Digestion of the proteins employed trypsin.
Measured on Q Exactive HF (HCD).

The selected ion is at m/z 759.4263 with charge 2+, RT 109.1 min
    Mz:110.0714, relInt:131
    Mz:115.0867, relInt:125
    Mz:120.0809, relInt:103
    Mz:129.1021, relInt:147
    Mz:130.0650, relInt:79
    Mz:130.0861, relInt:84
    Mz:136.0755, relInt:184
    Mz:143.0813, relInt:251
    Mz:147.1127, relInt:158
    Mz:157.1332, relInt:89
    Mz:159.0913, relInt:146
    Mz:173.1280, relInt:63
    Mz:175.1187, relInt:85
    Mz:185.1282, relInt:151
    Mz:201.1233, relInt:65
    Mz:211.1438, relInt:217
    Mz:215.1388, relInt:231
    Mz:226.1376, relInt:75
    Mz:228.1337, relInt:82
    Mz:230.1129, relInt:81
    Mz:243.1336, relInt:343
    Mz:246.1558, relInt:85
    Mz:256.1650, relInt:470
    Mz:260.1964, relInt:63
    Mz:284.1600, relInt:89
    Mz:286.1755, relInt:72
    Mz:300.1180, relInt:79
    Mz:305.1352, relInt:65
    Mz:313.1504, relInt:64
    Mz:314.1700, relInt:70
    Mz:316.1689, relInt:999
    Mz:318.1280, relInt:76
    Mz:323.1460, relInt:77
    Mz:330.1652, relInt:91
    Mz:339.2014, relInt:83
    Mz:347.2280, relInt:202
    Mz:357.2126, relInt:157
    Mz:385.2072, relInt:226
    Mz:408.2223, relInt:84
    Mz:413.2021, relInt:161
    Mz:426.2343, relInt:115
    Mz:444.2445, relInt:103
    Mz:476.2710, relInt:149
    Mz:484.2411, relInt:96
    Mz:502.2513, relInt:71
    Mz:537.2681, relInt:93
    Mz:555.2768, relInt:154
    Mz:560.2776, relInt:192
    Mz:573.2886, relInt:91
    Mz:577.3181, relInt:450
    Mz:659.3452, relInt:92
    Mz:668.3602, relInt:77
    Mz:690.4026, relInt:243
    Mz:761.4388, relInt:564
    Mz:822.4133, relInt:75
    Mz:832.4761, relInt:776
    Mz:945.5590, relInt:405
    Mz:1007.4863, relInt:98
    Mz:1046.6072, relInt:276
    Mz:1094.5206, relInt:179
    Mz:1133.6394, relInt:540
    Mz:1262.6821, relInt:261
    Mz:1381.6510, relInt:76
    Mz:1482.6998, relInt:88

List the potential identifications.
1. AALESTLAAITESLK (very high)

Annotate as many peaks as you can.
y1 at 147.1127; y2 at 260.1964; y3 at 347.2280; y4 at 476.2710; y5 at 577.3181; y6 at 690.4026; y7 at 761.4388; y8 at 832.4761; y9 at 945.5590; y10 at 1046.6072; y11 at 1133.6394; y12 at 1262.6821; b2 at 143.0813; b3 at 256.1650; b4 at 385.2072; b6 at 573.2886; y1-H2O at 129.1021; y1-NH3 at 130.0861; b6-H2O at 555.2768; b7-H2O at 668.3602; a2 at 115.0867; a4 at 357.2126; int AL-CO at 157.1332; int SL-CO at 173.1280; int AL at 185.1282; int SL at 201.1233; int TL at 215.1388; int LE at 243.1336; int TLA at 286.1755; int EST-H2O at 300.1180; int ALE at 314.1700; int EST at 318.1280; int LES at 330.1652